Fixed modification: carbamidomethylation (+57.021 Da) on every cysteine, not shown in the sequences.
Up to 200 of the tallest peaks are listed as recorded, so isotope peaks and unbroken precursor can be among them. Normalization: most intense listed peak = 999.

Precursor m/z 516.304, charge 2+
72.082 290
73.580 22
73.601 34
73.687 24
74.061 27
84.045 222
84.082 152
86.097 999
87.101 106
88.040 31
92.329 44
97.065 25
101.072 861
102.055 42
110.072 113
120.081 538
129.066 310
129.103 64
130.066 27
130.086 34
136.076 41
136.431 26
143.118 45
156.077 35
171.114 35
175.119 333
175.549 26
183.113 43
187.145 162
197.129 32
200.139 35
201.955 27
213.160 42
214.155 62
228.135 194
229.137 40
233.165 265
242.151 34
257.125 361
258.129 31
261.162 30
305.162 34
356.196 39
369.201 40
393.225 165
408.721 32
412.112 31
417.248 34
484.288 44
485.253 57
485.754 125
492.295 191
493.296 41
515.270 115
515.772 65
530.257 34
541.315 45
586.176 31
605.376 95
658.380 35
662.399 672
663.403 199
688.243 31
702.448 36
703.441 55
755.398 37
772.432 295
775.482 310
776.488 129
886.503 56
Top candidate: GAQLGLVAFR, probability 99%
Formula: C47H78N14O12; Theoretical neutral mass: 1030.5924 Da; Cleavages seen: 7 of 9; Protein's organism: Mus musculus; Residues whose order the peaks leave open: G1-A2, A8-F9
Fragment annotation: imm. V at 72.082, imm. Q-17 at 84.045, imm. L/I at 86.097, imm. L/I isotope at 87.101, a2 at 101.072, imm. F at 120.081, b2 at 129.066, internal-LG-28 at 143.118, internal-LG at 171.114, y1 at 175.119, internal-LV at 213.160, internal-QL-28 at 214.155, internal-QL at 242.151, b3 at 257.125, b3 isotope at 258.129, y2-17 at 305.162, y3 at 393.225, y4 at 492.295, y4 isotope at 493.296, y5 at 605.376, y6 at 662.399, y6 isotope at 663.403, y7 at 775.482, y7 isotope at 776.488

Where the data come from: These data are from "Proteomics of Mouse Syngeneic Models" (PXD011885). The biological material was derived from Mus musculus. Conditions of this sample: strain: RENCA; tumor type: renal cancer; extract: membrane-enriched fraction. Proteolytic enzyme: trypsin. The fragmentation method was HCD, and the measurements were made on Q Exactive.